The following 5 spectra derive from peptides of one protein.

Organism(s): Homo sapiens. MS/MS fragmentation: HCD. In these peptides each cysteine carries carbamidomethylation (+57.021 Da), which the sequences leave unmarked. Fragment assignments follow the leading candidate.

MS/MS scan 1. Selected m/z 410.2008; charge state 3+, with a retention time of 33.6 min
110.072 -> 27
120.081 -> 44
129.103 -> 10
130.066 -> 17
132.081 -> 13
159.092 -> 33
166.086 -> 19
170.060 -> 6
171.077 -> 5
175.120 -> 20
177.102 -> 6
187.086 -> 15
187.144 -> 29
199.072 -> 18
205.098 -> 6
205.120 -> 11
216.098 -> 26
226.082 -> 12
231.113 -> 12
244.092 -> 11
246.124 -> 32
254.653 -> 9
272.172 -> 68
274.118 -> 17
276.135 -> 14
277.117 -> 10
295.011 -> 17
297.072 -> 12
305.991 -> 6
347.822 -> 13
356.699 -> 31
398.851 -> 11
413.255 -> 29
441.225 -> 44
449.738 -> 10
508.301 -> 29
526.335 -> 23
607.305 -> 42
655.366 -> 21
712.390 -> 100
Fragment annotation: y1 +R = 175.120 | y2 +P = 272.172 | y3(2+) +H = 205.120 | y4 +V = 508.301 | y4(2+) = 254.653 | y5 +F = 655.366 | y6 +G = 712.390 | y6(2+) = 356.699 | y7(2+) +W = 449.738 | b2 +NE = 244.092 | y7-NH3(2+) = 441.225 | b2-H2O = 226.082 | a2 = 216.098 | internal-GF-CO = 177.102 | internal-GF = 205.098 | internal-SW-CO = 246.124 | internal-SW = 274.118 | imm H = 110.072 | imm F = 120.081 | imm W = 159.092
Top candidate: NESWGFVHPR (99%)

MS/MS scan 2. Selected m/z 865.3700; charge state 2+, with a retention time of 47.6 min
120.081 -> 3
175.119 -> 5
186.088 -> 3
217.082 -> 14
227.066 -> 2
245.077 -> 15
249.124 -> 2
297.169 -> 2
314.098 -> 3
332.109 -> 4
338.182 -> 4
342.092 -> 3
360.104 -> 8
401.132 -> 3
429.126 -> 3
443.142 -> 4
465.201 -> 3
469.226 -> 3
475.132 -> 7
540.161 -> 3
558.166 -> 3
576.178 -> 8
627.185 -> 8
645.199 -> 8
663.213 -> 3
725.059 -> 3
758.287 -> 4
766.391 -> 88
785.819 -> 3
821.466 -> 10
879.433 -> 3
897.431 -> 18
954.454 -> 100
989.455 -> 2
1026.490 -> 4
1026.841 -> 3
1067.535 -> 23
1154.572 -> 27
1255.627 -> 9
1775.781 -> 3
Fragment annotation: y1 +R = 175.119 | y2 +Y = 338.182 | y3 +M = 469.226 | y6 +PSL = 766.391 | y7 +M = 897.431 | y8 +G = 954.454 | y9 +I = 1067.535 | y10 +S = 1154.572 | y11 +T = 1255.627 | b2 +DE = 245.077 | b3 +D = 360.104 | b4 +D = 475.132 | b5 +T = 576.178 | b6 +S = 663.213 | b2-H2O = 227.066 | b3-H2O = 342.092 | b5-H2O = 558.166 | b6-H2O = 645.199 | b7-H2O = 758.287 | a2 = 217.082 | a3 = 332.109
Top candidate: DEDDTSIGMPSLMYR (90%)

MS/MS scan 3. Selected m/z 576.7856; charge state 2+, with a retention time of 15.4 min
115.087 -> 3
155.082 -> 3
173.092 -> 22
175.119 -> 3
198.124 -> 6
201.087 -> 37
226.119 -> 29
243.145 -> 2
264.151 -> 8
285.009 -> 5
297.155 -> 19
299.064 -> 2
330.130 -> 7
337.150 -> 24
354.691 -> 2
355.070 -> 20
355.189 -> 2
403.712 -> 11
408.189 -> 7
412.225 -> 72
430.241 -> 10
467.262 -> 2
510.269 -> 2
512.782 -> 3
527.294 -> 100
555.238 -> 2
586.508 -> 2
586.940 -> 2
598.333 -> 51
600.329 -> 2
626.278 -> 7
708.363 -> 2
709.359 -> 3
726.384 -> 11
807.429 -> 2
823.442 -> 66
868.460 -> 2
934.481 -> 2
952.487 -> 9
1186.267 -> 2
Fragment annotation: y1 +R = 175.119 | y4 +PAS = 430.241 | y5 +P = 527.294 | y5(2+) = 264.151 | y6 +A = 598.333 | y7 +Q = 726.384 | y8 +P = 823.442 | y8(2+) = 412.225 | y9 +E = 952.487 | b2 +AE = 201.087 | b3 +E = 330.130 | b5 +PQ = 555.238 | b6 +A = 626.278 | y5-NH3 = 510.269 | y7-NH3 = 709.359 | y7-H2O(2+) = 354.691 | y7-NH3(2+) = 355.189 | y8-NH3(2+) = 403.712 | y9-H2O = 934.481 | a2 = 173.092 | internal-PQ-CO = 198.124 | internal-PQ = 226.119 | internal-PQA = 297.155
Top candidate: AEEPQAPPASR (99%)

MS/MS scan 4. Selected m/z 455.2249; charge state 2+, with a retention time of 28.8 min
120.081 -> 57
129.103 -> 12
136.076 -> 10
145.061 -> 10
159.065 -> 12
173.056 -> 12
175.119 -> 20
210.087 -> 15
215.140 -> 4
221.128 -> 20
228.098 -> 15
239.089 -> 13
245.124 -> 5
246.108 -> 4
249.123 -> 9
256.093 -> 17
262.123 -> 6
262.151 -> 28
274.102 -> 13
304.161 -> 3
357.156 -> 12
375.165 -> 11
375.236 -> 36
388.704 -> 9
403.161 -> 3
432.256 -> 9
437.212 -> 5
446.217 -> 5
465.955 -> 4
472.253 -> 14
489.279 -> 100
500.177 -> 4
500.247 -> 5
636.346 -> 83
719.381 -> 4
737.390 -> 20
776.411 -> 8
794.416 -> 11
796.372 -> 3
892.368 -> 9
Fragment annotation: y1 +R = 175.119 | y2 +S = 262.151 | y3 +L = 375.236 | y4 +N = 489.279 | y5 +F = 636.346 | y6 +T = 737.390 | y7 +G = 794.416 | b2 +N(deam)G = 173.056 | b3 +T = 274.102 | y2-NH3 = 245.124 | y4-NH3 = 472.253 | y6-H2O = 719.381 | y7-H2O = 776.411 | y7-H2O(2+) = 388.704 | b3-H2O = 256.093 | b4-H2O = 403.161 | a2 = 145.061 | a3 = 246.108 | parent-H2O(2+) = 446.217 | internal-TF-CO = 221.128 | internal-TF = 249.123 | imm F = 120.081
Top candidate: N(deam)GTFNLSR (99%)

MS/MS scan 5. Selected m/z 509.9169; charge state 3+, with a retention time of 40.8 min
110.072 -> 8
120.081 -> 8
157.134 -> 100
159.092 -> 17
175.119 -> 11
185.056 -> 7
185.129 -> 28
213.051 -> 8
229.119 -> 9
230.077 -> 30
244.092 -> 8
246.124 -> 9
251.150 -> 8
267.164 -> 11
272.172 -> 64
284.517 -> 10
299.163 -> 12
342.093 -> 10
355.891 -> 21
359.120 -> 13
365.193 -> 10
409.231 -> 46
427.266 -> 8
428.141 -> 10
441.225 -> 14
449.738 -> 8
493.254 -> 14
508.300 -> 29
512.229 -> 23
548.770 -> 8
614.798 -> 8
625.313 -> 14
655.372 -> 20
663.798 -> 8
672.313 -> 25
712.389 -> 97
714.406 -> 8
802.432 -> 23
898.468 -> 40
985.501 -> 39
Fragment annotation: y1 +R = 175.119 | y2 +P = 272.172 | y3 +H = 409.231 | y4 +V = 508.300 | y5 +F = 655.372 | y6 +G = 712.389 | y7 +W = 898.468 | y7(2+) = 449.738 | y8 +S = 985.501 | y8(2+) = 493.254 | y10(2+) +NE = 614.798 | y11(2+) +D = 672.313 | b2 +AL = 185.129 | y7-NH3(2+) = 441.225 | y9-H2O(2+) = 548.770 | y11-NH3(2+) = 663.798 | a2 = 157.134 | internal-LD = 229.119 | internal-DN = 230.077 | internal-NE = 244.092 | internal-DNE = 359.120 | imm H = 110.072 | imm F = 120.081 | imm W = 159.092
Top candidate: ALDNESWGFVHPR (99%)
Likely co-fragmented peptide: LHNM(ox)IVDLDNVVK [z=3] - b2 = 251.150 | b3 = 365.193 | b4 = 512.229 | b5 = 625.313 | y7 = 802.432

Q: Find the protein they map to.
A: Reticulophagy regulator 3 (RETREG3, Q86VR2).

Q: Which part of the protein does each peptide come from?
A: ALDNESWGFVHPR (121-133), NESWGFVHPR (124-133), NGTFNLSR (297-304), DEDDTSIGMPSLMYR (345-359), AEEPQAPPASR (364-374).

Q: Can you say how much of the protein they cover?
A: 47 of 466 amino acid residues (10%).